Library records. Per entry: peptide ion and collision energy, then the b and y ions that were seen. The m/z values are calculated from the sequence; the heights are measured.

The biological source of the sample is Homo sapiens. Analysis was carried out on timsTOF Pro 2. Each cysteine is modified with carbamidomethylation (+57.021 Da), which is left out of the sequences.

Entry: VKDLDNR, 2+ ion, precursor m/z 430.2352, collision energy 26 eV
(289.162 67.9) y2;
(343.198 61.1) b3;
(404.189 64.1) y3;
(517.273 73.3) y4;
(632.300 100.0) y5;
(760.395 58.0) y6

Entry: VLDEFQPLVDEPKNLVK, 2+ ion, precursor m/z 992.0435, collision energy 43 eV
(457.229 100.0) b4;
(473.308 75.3) y4;
(604.298 91.0) b5;
(698.456 68.6) y6;
(732.356 66.3) b6;
(827.499 44.9) y7;
(829.409 23.6) b7;
(942.493 66.3) b8;
(942.525 66.3) y8;
(1041.562 10.1) b9;
(1041.594 67.4) y9;
(1251.731 14.6) y11;
(1379.789 76.4) y12;
(1624.822 12.4) b14

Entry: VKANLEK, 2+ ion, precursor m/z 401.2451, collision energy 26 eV
(228.171 48.3) b2;
(276.155 88.8) y2;
(299.208 100.0) b3;
(389.239 100.0) y3;
(413.251 76.4) b4;
(503.282 74.2) y4;
(526.335 60.7) b5;
(574.320 91.0) y5;
(655.377 82.0) b6;
(702.414 75.3) y6

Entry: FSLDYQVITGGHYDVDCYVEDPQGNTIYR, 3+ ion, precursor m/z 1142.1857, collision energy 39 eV
(338.182 52.7) y2;
(463.219 59.2) b4;
(474.749 100.0) y8^2+;
(532.262 54.4) y9^2+;
(552.314 53.3) y4;
(596.783 37.3) y10^2+;
(626.282 29.0) b5;
(723.378 25.4) y6;
(754.341 13.6) b6;
(807.865 55.0) y13^2+;
(848.404 40.8) b15^2+;
(851.437 60.4) y7;
(853.409 30.2) b7;
(865.378 56.8) y14^2+;
(948.490 68.1) y8;
(966.493 23.1) b8;
(985.933 36.1) b17^2+;
(1063.517 30.2) y9;
(1067.465 32.5) b18^2+;
(1067.541 30.2) b9;
(1116.999 41.4) b19^2+;
(1124.562 23.7) b10;
(1150.997 30.8) y19^2+;
(1179.508 25.4) y20^2+;
(1181.520 39.6) b20^2+;
(1192.559 39.1) y10;
(1230.032 78.7) y21^2+;
(1239.034 40.8) b21^2+;
(1286.574 34.9) y22^2+;
(1287.560 37.9) b22^2+;
(1291.628 23.7) y11;
(1351.589 61.5) b23^2+;
(1380.100 26.0) b24^2+;
(1487.645 34.9) b26^2+;
(1539.183 33.1) y26^2+;
(1596.733 34.3) b14